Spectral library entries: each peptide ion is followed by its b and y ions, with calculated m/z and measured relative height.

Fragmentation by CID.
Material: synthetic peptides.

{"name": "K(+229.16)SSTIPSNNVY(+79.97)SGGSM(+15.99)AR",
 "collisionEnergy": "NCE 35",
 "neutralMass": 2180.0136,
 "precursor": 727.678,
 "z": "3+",
 "MZ": [246.1561, 373.7341, 393.1915, 422.2605, 445.2972, 465.7765, 480.2235, 512.2019, 522.7980, 532.3292, 537.2449, 569.2234, 579.8195, 594.2664, 626.2448, 629.3536, 633.3769, 669.7609, 681.2985, 718.2872, 746.4610, 750.8685, 774.8293, 794.3845, 825.3531, 843.5137, 851.4059, 868.8691, 924.3281, 930.5458, 968.4397, 1003.9583, 1023.3965, 1044.5887, 1137.4395, 1435.5671],
 "RelativeIntensity": [1, 2, 1, 1, 2, 2, 2, 6, 2, 1, 3, 3, 7, 5, 5, 17, 8, 3, 15, 100, 88, 3, 2, 2, 1, 2, 3, 1, 26, 3, 3, 2, 6, 2, 2, 6],
 "ion": ["y2", "b5 2+", "y3", "b6 2+", "b2", "b7 2+", "y4", "y9 2+", "b8 2+", "b3", "y5", "y10 2+", "b9 2+", "y6", "y11 2+", "b10 2+", "b4", "y12 2+", "y7", "y13 2+", "b5", "b11 2+", "y14 2+", "b12 2+", "y15 2+", "b6", "b14 2+", "y16 2+", "y8", "b7", "b16 2+", "b17 2+", "y9", "b8", "y10", "y13"]}

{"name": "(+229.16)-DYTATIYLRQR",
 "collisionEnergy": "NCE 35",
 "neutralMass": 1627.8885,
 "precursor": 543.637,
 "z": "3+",
 "MZ": [175.1190, 230.1430, 286.6850, 303.1775, 345.1971, 368.2166, 424.7587, 459.2786, 475.2825, 508.2605, 510.8011, 561.3250, 572.3627, 609.3082, 642.8566, 663.8664, 680.3453, 727.8957, 735.4260, 781.3929, 894.4770, 1057.5403],
 "RelativeIntensity": [18, 18, 6, 18, 24, 24, 24, 18, 12, 24, 18, 12, 12, 18, 100, 41, 47, 82, 35, 53, 24, 6],
 "ion": ["y1", "y3 2+", "y4 2+", "y2", "b1", "y5 2+", "y6 2+", "y3", "y7 2+", "b2", "y8 2+", "y9 2+", "y4", "b3", "y10 2+", "b9 2+", "b4", "b10 2+", "y5", "b5", "b6", "b7"]}

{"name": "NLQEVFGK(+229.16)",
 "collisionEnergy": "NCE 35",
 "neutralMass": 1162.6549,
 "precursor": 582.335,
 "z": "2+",
 "MZ": [228.1343, 340.2206, 356.1928, 376.2757, 404.7419, 433.2972, 468.7712, 485.2354, 525.3133, 679.4340, 731.3723, 788.3937, 808.4766, 936.5352],
 "RelativeIntensity": [3, 3, 14, 41, 2, 100, 21, 30, 5, 32, 38, 8, 44, 11],
 "ion": ["b2", "y4 2+", "b3", "y1", "y5 2+", "y2", "y6 2+", "b4", "y7 2+", "y4", "b6", "b7", "y5", "y6"]}

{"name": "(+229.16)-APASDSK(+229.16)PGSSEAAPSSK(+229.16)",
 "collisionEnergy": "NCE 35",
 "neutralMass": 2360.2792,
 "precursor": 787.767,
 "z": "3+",
 "MZ": [301.2073, 324.1999, 376.2757, 463.3078, 469.2972, 550.3398, 556.3292, 558.3267, 606.8531, 623.8275, 635.3638, 647.3926, 671.3562, 678.8798, 718.4297, 722.3958, 758.3882, 802.4564, 822.4357, 845.9724, 857.9542, 903.4859, 906.4806, 918.5094, 947.0019, 949.9966, 982.5204, 993.5126, 1005.5414, 1031.0469, 1092.5735, 1115.6461, 1149.5948, 1246.6477, 1714.9012],
 "RelativeIntensity": [20, 1, 5, 6, 2, 4, 2, 25, 1, 5, 5, 69, 50, 6, 15, 7, 3, 2, 39, 100, 60, 6, 1, 3, 6, 3, 4, 3, 6, 100, 5, 6, 2, 21, 1],
 "ion": ["b1", "y4 2+", "y1", "y2", "b3", "y3", "b4", "b7 2+", "b8 2+", "y11 2+", "b9 2+", "y4", "b5", "b10 2+", "y5", "b11 2+", "b6", "y12 2+", "b13 2+", "y13 2+", "b14 2+", "y14 2+", "b15 2+", "y7", "y15 2+", "b16 2+", "y16 2+", "b17 2+", "y8", "y17 2+", "y9", "b7", "y10", "y11", "b14"]}

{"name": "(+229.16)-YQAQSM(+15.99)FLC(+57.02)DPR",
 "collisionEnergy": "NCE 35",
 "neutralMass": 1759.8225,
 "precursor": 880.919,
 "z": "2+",
 "MZ": [272.1717, 521.2921, 592.3292, 720.3878, 807.4199, 1214.6077, 1489.6653],
 "RelativeIntensity": [45, 5, 2, 5, 5, 2, 100],
 "ion": ["y2", "b2", "b3", "b4", "b5", "b8", "b10"]}

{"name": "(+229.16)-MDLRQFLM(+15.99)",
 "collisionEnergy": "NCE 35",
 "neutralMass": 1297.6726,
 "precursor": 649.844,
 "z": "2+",
 "MZ": [476.2376, 510.7785, 554.2643, 567.3206, 823.4495, 1133.6339],
 "RelativeIntensity": [100, 13, 7, 60, 53, 7],
 "ion": ["b2", "b6 2+", "y4", "b7 2+", "y6", "b7"]}

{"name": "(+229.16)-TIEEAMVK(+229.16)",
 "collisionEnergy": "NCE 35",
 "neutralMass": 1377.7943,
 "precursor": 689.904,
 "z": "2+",
 "MZ": [331.2179, 376.2757, 444.3019, 475.3441, 573.3445, 606.3846, 677.4218, 702.3871, 773.4243, 806.4644, 904.4647, 935.5070, 1003.5331, 1048.5909],
 "RelativeIntensity": [57, 100, 42, 65, 96, 64, 82, 79, 78, 83, 83, 81, 69, 63],
 "ion": ["b1", "y1", "b2", "y2", "b3", "y3", "y4", "b4", "b5", "y5", "b6", "y6", "b7", "y7"]}

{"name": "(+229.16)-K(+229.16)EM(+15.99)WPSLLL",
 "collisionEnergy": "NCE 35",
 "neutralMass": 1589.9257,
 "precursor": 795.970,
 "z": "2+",
 "MZ": [358.2700, 525.2963, 542.3548, 573.8228, 587.4281, 617.3387, 673.8808, 716.4707, 728.4341, 730.4228, 863.5061, 1049.5854, 1346.7543],
 "RelativeIntensity": [2, 9, 8, 6, 3, 19, 65, 21, 5, 100, 4, 9, 2],
 "ion": ["y3", "b4 2+", "y5", "b5 2+", "b1", "b6 2+", "b7 2+", "b2", "y6", "b8 2+", "b3", "b4", "b7"]}

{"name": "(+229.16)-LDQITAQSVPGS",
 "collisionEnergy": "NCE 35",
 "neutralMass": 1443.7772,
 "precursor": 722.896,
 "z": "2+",
 "MZ": [260.1241, 574.2831, 586.3398, 699.4238, 800.4716, 871.5087, 999.5672, 1185.6677],
 "RelativeIntensity": [29, 2, 1, 2, 1, 2, 2, 100],
 "ion": ["y3", "y6", "b3", "b4", "b5", "b6", "b7", "b9"]}